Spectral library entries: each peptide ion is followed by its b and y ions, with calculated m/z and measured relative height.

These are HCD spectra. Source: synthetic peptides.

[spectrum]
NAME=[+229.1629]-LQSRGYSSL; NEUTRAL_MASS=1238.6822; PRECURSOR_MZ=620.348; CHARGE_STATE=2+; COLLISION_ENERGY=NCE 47
# MZ	Int.	annotation
132.102	0.46	y1
219.134	0.55	y2
306.166	0.08	y3
343.254	1.00	b1
357.727	0.26	b4++
386.237	0.08	b5++
467.769	0.05	b6++
471.313	1.00	b2
511.285	0.07	b7++
554.801	0.09	b8++
558.345	0.38	b3
682.352	0.05	y6
714.446	0.02	b4
769.384	0.12	y7
897.442	0.20	y8

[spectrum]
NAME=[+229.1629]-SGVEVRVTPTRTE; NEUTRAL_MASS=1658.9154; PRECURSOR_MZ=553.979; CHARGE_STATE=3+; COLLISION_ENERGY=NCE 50
# MZ	Int.	annotation
148.060	0.33	y1
249.108	0.23	y2
302.158	0.06	y5++
317.202	0.22	b1
374.224	0.88	b2
405.209	0.10	y3
429.256	0.32	b6++
473.292	0.95	b3
478.790	0.06	b7++
480.267	0.01	y8++
506.257	0.10	y4
529.314	0.17	b8++
529.801	0.19	y9++
602.335	1.00	b4
603.310	0.50	y5
628.364	0.07	b10++
643.857	0.01	y11++
701.403	0.14	b5
704.357	0.15	y6
803.426	0.16	y7

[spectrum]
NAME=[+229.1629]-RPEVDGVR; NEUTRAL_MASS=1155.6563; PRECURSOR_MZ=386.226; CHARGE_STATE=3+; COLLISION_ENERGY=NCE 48
# MZ	Int.	annotation
175.119	0.93	y1
193.639	0.06	b1++
242.166	0.02	b2++
274.187	0.04	y2
306.687	0.37	b3++
331.209	1.00	y3
356.221	0.03	b4++
386.271	0.05	b1
413.735	0.29	b5++
442.245	0.02	b6++
446.236	0.19	y4
483.324	0.04	b2
545.304	0.09	y5
612.367	0.04	b3
674.347	0.07	y6
771.400	0.06	y7
826.462	0.02	b5

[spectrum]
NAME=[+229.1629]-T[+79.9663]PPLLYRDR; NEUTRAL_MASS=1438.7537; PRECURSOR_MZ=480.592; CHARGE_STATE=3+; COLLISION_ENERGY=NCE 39
# MZ	Int.	annotation
175.119	1.00	y1
223.627	0.01	y3++
290.146	0.54	y2
305.159	0.05	y4++
361.701	0.05	y5++
411.184	0.29	b1
418.243	0.05	y6++
446.247	0.02	y3
466.769	0.46	y7++
508.237	0.11	b2
515.296	0.73	y8++
609.310	0.05	y4
633.328	0.02	b8++
718.374	0.04	b4
722.394	0.05	y5
831.458	0.01	b5
835.478	0.03	y6
932.531	0.08	y7
1029.584	0.02	y8

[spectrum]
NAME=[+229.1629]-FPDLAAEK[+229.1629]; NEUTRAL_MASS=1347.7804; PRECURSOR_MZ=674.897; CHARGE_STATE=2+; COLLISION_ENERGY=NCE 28
# MZ	Int.	annotation
376.276	0.15	y1
377.239	0.97	b1
486.782	0.08	y7++
505.318	0.08	y2
576.355	0.13	y3
589.318	0.55	b3
647.393	0.11	y4
702.402	0.09	b4
760.477	0.57	y5
773.440	0.09	b5
844.477	0.05	b6
875.504	0.03	y6
972.556	1.00	y7
973.519	0.12	b7

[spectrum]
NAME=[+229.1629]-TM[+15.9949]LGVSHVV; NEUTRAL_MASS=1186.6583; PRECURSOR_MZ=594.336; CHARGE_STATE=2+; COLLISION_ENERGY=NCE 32
# MZ	Int.	annotation
217.155	0.07	y2
331.218	0.02	b1
354.214	0.10	y3
441.246	0.05	y4
478.253	0.03	b2
486.263	1.00	b7++
535.797	0.34	b8++
591.337	0.04	b3
648.359	0.09	b4
747.427	0.32	b5
834.459	0.65	b6
971.518	0.08	b7

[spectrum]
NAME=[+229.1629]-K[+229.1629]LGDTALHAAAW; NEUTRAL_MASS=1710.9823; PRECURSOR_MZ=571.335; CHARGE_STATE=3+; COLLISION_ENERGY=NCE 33
# MZ	Int.	annotation
205.097	0.33	y1
276.134	0.22	y2
294.218	0.04	b1++
436.784	0.20	b4++
487.308	0.04	b5++
522.826	0.35	b6++
579.368	1.00	b7++
647.898	0.12	b8++
683.416	0.06	b9++
718.935	0.04	b10++

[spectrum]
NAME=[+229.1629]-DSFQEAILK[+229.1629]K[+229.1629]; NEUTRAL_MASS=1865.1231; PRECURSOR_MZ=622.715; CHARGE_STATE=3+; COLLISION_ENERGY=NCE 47
# MZ	Int.	annotation
345.197	1.00	b1
367.270	0.05	y2++
376.276	0.98	y1
423.812	0.09	y3++
432.229	0.77	b2
480.355	0.04	y4++
515.873	0.09	y5++
579.298	0.60	b3
580.394	0.05	y6++
644.424	0.04	y7++
707.356	0.52	b4
733.534	0.16	y2
761.474	0.03	y9++
836.399	0.70	b5
846.618	0.11	y3
907.436	0.60	b6
959.702	0.06	y4
1020.520	0.20	b7
1030.739	0.05	y5
1133.604	0.06	b8
1159.781	0.03	y6

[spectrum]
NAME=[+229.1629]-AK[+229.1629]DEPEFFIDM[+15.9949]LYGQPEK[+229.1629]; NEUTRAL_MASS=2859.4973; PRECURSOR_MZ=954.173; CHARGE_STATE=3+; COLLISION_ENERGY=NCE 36
# MZ	Int.	annotation
301.207	0.02	b1
301.689	0.04	y3++
376.276	0.30	y1
387.250	0.27	b3++
451.771	0.14	b4++
500.297	0.02	b5++
505.318	0.07	y2
564.819	0.31	b6++
602.371	1.00	y3
638.353	0.44	b7++
658.465	0.02	b2
711.887	0.48	b8++
730.430	0.05	y4
768.429	0.15	b9++
773.492	0.18	b3
787.451	0.37	y5
825.943	0.82	b10++
899.460	0.20	b11++
902.535	0.11	b4
950.514	0.27	y6
956.002	0.05	b12++
1037.534	0.01	b13++
1063.599	0.07	y7
1128.630	0.08	b6
1210.634	0.01	y8
1275.698	0.08	b7
1325.661	0.02	y9
1422.767	0.08	b8
1535.851	0.03	b9
1650.878	0.04	b10

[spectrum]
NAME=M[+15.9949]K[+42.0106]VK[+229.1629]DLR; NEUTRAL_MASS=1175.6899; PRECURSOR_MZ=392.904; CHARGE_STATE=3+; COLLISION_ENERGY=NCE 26
# MZ	Int.	annotation
175.119	0.10	y1
288.203	1.00	y2
318.148	0.10	b2
380.748	0.61	y4++
387.741	0.05	b4++
403.230	0.17	y3
417.217	0.05	b3
430.282	0.94	y5++
445.254	0.26	b5++
515.335	0.23	y6++

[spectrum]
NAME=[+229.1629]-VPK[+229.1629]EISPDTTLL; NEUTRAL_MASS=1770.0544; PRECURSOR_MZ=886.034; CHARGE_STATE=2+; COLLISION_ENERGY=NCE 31
# MZ	Int.	annotation
245.186	0.05	y2
329.239	0.57	b1
346.234	0.01	y3
556.858	0.30	b6++
659.361	0.09	y6
662.897	1.00	b8++
713.421	0.40	b9++
721.919	0.03	y11++
763.945	0.98	b10++
820.487	0.73	b11++
912.592	0.07	b4
1025.676	0.08	b5
1112.708	0.16	b6
1324.788	0.02	b8
1425.835	0.02	b9
1442.830	0.27	y11
1526.883	0.02	b10